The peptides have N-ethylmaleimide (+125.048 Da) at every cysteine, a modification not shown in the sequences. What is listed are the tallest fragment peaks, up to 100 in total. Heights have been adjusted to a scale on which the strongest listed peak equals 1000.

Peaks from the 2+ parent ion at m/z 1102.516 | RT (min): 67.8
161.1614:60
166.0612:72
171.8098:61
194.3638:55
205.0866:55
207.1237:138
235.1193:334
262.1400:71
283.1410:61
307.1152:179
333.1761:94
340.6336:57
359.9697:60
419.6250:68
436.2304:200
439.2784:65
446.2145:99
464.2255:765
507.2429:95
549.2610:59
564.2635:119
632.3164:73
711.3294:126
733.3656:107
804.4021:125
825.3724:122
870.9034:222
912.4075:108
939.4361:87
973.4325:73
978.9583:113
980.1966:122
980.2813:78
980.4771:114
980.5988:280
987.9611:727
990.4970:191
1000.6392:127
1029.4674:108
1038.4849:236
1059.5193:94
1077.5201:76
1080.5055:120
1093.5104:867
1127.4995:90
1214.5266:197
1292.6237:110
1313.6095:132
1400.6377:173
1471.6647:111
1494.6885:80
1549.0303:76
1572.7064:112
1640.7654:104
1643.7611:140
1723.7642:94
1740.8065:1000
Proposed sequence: GATPHPATASVSSQSNFGSSADK, probability 0.99
Calculated monoisotopic mass: 2203.0142 Da
Cleavages seen: 19 of 22
Measured neutral mass: 2203.017 Da
Peak assignments:
262.14  y2
333.18  y3
507.24  y5
564.26  y6
711.33  y7
825.37  y8
912.41  y9
1127.50  y11
1214.53  y12
1313.61  y13
1400.64  y14
1471.66  y15
1572.71  y16
1643.76  y17
1740.81  y18
870.90  y18²⁺
939.44  y19²⁺
987.96  y20²⁺
1038.48  y21²⁺
464.23  b5
632.32  b7
733.37  b8
804.40  b9
990.50  b11
1077.52  b12
1292.62  b14
1640.77  b17
1029.47  b22²⁺
1723.76  y18-NH3
978.96  y20-H2O²⁺
446.21  b5-H2O
1059.52  b12-H2O
436.23  a5
1093.51  parent-H2O²⁺
207.12  internal PH-CO
235.12  internal PH

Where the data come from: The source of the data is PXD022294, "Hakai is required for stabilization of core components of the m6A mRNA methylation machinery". Taxon: Drosophila melanogaster. Enzyme used for proteolysis: trypsin. These are HCD spectra acquired on Q Exactive Plus.